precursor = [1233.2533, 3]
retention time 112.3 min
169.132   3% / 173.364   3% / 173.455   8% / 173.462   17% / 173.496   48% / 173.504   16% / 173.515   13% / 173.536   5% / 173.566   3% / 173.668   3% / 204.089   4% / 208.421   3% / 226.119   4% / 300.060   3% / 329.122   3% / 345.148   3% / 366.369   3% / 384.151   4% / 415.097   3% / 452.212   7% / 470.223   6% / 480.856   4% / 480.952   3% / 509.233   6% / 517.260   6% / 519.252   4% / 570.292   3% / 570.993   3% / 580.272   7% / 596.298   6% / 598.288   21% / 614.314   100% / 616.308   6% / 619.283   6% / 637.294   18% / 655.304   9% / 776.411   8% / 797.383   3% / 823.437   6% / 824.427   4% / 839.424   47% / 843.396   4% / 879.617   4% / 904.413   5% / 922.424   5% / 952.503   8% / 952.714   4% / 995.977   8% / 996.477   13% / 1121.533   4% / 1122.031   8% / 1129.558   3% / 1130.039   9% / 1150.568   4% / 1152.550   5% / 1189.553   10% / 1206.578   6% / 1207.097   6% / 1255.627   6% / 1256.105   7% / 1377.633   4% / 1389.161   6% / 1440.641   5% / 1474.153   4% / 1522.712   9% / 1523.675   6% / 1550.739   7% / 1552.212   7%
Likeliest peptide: TGDAGPVGPP[Oxidation]GP[Oxidation]PGPP[Oxidation]GPPGPPSGGFDFSFLPQPP[Oxidation]QEK
Estimated probability: 0.20
Other contenders: TGDAGPVGP[Oxidation]PGPP[Oxidation]GPP[Oxidation]GPPGPPSGGFDFSFLPQPP[Oxidation]QEK, 0.20
Too few site-determining ions to place the modification firmly.
Measured neutral mass: 3696.738 Da
Annotated peaks (first sequence):
| m/z | ion |
|---|---|
| 614.314 | y5 |
| 839.424 | y7 |
| 598.288 | b7 |
| 637.294 | b8-H2O |
| 996.477 | y18^2+ 13C |
| 1189.553 | b14 |
| 655.304 | b8 |
| 952.503 | y8 |
| 1122.031 | y21^2+ 13C |
| 995.977 | y18^2+ |
| 580.272 | b7-H2O |
| 1550.739 | y31^2+ |
| 517.260 | y4 |
| 596.298 | y5-H2O |
| 1206.578 | y23^2+ |
| 904.413 | b11-H2O |
| 922.424 | b11 |
| 519.252 | internal PGPP[Oxidation]GP |
| 384.151 | b5-H2O |
| 226.119 | internal PQ |
| 1121.533 | y21^2+ |

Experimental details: Sample from Sus scrofa. Enzyme: trypsin. Measurements were performed with Orbitrap Fusion as the instrument.